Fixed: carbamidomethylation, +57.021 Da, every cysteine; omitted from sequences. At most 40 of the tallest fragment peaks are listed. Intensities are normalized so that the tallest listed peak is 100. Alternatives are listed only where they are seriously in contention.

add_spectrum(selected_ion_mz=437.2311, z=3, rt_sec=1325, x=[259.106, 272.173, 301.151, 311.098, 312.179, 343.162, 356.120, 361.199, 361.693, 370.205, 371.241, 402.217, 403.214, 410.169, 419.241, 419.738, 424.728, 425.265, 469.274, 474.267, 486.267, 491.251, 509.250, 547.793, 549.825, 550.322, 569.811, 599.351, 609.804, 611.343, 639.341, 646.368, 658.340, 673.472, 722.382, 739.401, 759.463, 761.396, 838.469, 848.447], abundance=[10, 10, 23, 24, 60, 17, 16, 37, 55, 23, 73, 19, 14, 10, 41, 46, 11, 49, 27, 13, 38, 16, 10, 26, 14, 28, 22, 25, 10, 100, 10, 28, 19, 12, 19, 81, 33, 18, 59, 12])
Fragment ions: b3 259.106, int. SNV 301.151, y2 312.179, b4-NH3 356.120, y5-NH3²⁺ 361.693, y5²⁺ 370.205, y6²⁺ 419.738, y3 425.265, y7²⁺ 469.274, y9²⁺ 569.811, y4 611.343, y5-NH3 722.382, y5 739.401, y6 838.469
Candidate peptides:
1. GNSNVVQWLHR (confidence 99%)
Modifications: none; Molecular formula: C57H88N20O16; Monoisotopic mass: 1308.6687 Da; Bond coverage: 8 of 10; Source protein: Glutathione S-transferase domain protein (MXAN_0864, Q1DDZ8); Protein positions: 181-191; Organism: Myxococcus xanthus

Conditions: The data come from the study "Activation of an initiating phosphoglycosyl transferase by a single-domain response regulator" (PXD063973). Biological source: Myxococcus xanthus DK 1622. Sample details: strain: DK1622 background; material: cells. Proteins were proteolysed with trypsin. Setup: Orbitrap Exploris 480, HCD.